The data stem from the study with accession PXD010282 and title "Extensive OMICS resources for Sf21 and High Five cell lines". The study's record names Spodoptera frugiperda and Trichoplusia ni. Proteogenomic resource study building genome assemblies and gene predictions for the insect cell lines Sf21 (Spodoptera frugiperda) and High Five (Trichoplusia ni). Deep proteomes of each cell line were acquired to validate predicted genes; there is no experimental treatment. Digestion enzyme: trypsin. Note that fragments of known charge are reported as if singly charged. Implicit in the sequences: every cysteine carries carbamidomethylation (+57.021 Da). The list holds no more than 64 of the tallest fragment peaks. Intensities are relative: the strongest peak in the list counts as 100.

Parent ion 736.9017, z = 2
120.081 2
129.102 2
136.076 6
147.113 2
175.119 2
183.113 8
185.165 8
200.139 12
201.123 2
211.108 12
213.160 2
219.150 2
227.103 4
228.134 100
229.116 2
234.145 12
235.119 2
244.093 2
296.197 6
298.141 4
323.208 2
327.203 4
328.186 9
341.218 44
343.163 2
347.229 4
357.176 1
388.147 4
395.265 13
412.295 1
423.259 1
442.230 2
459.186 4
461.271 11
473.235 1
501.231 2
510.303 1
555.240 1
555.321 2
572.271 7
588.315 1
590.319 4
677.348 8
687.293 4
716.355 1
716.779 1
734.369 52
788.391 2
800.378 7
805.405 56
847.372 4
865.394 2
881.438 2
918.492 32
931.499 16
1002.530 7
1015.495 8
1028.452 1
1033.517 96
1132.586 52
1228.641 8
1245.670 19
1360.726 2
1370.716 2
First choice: LNLVDLAGSENISK (0.99)
PTMs: none; Precursor error: +0.4 ppm; Bonds covered: 12 of 13; Residues the ladder does not order: L1-N2
Peak labels:
147.113 y1 +K
234.145 y2 +S
347.229 y3 +I
461.271 y4 +N
590.319 y5 +E
677.348 y6 +S
734.369 y7 +G
805.405 y8 +A
918.492 y9 +L
1033.517 y10 +D
1132.586 y11 +V
1245.670 y12 +L
228.134 b2 +LN
341.218 b3 +L
129.102 y1-H2O
716.355 y7-H2O
1228.641 y12-NH3
211.108 b2-NH3
323.208 b3-H2O
423.259 b4-NH3
200.139 a2
183.113 int(IS-H2O)
185.165 int(LV-CO)
201.123 int(IS)
213.160 int(LV)
244.093 int(EN)
327.203 int(NLV)
328.186 int(LVD)
357.176 int(ENI)
388.147 int(GSEN)
442.230 int(NLVD)